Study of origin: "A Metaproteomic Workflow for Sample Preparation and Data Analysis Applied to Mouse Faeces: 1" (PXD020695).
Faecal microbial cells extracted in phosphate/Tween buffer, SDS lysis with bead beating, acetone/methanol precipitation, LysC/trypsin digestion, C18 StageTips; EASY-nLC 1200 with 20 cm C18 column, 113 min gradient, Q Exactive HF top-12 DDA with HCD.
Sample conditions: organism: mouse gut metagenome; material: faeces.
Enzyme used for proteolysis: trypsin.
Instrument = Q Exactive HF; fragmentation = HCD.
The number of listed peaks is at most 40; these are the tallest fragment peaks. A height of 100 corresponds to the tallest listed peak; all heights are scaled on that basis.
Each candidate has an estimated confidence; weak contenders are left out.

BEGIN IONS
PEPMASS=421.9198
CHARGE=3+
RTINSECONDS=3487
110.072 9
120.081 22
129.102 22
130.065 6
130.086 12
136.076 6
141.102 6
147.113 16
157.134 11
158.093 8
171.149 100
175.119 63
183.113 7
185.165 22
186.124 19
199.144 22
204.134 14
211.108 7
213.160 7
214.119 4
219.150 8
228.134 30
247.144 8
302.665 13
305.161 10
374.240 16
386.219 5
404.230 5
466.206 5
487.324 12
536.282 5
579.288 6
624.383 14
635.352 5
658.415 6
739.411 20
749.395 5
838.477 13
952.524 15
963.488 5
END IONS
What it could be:
1. VVINVDHLGLGK, 99%
Chemical formula: C57H98N16O16; Mass error: +2.3 ppm; Explained intensity: 63%; Bond coverage: 9 of 11; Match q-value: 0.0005; Precursor neutral mass: 1262.738 Da; Residues whose order the peaks leave open: G9-L10
Peak annotations:
171.15,a2
228.13,int. IN
199.14,b2
129.10,y1-18
185.17,int. VI-28
739.41,y7
186.12,y2-18
147.11,y1
374.24,y4
952.52,y9
204.13,y2
624.38,y6
838.48,y8
130.09,y1-17
487.32,y5
110.07,H immonium
213.16,int. VI
466.21,int. NVDH
214.12,int. NV